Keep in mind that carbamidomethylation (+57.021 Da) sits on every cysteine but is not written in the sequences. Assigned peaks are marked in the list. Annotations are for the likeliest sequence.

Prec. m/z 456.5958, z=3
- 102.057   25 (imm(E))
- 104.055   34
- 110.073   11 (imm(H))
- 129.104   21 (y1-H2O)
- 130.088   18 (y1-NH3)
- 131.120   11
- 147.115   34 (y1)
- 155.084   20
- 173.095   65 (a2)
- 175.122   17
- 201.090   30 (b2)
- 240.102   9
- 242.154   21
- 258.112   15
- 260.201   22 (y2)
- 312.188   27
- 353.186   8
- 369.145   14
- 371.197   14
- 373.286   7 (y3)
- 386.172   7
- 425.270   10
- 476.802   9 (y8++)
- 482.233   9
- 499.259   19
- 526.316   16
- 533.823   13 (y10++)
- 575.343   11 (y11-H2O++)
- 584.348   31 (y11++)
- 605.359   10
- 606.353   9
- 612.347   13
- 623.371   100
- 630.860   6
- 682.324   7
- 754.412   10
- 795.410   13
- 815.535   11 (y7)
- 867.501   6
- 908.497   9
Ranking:
  AETGGHTEVLLLK | almost certain
Molecular formula: C60H102N16O20
Monoisotopic mass: 1366.7456 Da
Share of listed intensity explained: 41%
Bonds covered: 7 of 12
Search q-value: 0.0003
Protein match: S-adenosylmethionine:tRNA ribosyltransferase-isomerase (queA, A0A1D2KIQ1)
Neutral mass: 1366.766 Da
Likely co-fragmented peptide: IQEQLMPTIHR/3 at m/z 455.92, with 175.122: y1 | 242.154: b2 | 371.197: b3 | 425.270: y3 | 499.259: b4 | 526.316: y4 | 612.347: b5 | 623.371: y5 | 754.412: y6 | 867.501: y7

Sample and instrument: The sample: material: bacterial cells; medium: meat simulation medium; time: exponential growth phase. The enzyme used for digestion was trypsin. Fragment spectra were generated by HCD and measured on Q Exactive HF-X.